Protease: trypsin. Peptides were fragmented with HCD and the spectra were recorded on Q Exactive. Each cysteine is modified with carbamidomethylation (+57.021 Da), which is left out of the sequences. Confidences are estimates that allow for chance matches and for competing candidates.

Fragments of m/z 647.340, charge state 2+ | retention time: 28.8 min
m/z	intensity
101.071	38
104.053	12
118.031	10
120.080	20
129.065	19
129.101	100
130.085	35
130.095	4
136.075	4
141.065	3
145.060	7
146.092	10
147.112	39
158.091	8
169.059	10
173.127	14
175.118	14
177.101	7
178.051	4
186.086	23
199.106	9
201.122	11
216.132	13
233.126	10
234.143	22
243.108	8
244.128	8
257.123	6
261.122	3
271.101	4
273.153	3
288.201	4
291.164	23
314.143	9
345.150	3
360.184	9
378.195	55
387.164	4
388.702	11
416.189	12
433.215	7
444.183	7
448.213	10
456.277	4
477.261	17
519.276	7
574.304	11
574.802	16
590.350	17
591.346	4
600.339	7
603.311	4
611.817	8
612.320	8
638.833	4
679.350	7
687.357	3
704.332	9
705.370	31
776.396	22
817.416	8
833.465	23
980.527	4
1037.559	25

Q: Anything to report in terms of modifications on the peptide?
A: No.

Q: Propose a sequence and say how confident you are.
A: AGQGFKDLVSGSK
Reliability: firm

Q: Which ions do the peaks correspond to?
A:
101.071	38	a2
104.053	12	?
118.031	10	?
120.080	20	imm F
129.065	19	b2
129.101	100	y1-18
130.085	35	y1-17
130.095	4	?
136.075	4	?
141.065	3	?
145.060	7	int. SG
146.092	10	?
147.112	39	y1
158.091	8	int. GQ-28
169.059	10	?
173.127	14	?
175.118	14	?
177.101	7	?
178.051	4	?
186.086	23	int. GQ
199.106	9	?
201.122	11	?
216.132	13	y2-18
233.126	10	?
234.143	22	y2
243.108	8	int. GQG
244.128	8	int. KD
257.123	6	b3
261.122	3	?
271.101	4	?
273.153	3	y3-18
288.201	4	?
291.164	23	y3
314.143	9	b4
345.150	3	?
360.184	9	y4-18
378.195	55	y4
387.164	4	?
388.702	11	?
416.189	12	?
433.215	7	?
444.183	7	b5-17
448.213	10	int. GFKD
456.277	4	int. KDLV
477.261	17	y5
519.276	7	y10^2+
574.304	11	y11-18^2+
574.802	16	y11-17^2+
590.350	17	y6
591.346	4	?
600.339	7	?
603.311	4	y12-17^2+
611.817	8	y12^2+
612.320	8	y12^2+ iso1
638.833	4	precursor-17^2+
679.350	7	?
687.357	3	y7-18
704.332	9	b7
705.370	31	y7
776.396	22	?
817.416	8	b8
833.465	23	y8
980.527	4	y9
1037.559	25	y10

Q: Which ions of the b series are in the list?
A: b2, b3, b4, b7 and b8.